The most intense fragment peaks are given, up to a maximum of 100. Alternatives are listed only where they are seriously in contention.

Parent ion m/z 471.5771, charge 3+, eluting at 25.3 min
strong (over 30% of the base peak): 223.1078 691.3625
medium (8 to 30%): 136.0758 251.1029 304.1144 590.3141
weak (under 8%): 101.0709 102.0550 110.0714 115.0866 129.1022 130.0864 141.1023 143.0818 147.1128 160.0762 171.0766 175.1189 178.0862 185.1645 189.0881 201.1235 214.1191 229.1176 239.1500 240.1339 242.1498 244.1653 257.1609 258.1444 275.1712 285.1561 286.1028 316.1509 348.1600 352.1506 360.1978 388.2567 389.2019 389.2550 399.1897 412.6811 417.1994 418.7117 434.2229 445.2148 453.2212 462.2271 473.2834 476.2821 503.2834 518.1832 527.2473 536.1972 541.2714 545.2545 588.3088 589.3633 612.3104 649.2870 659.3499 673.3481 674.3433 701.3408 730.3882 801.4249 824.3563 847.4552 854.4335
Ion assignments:
  476.2821 y4
  175.1189 y1
  110.0714 imm. H
  389.2550 y3
  102.0550 imm. E
  412.6811 b6^2
  589.3633 y5
  348.1600 b5^2
  824.3563 b6
  847.4552 y7
Candidate: KNH(cam)EEEISTLR
Assignment confidence: doubtful
Next best: none

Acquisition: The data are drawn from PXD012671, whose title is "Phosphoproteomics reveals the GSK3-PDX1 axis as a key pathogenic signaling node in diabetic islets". Species in the dataset: Homo sapiens and Mus musculus. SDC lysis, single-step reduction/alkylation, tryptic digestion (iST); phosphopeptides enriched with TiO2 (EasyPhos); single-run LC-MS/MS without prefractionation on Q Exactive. Experimental condition: material: pancreatic islets. Digestion protease: trypsin. The measurements used Q Exactive as the mass spectrometer and HCD for fragmentation.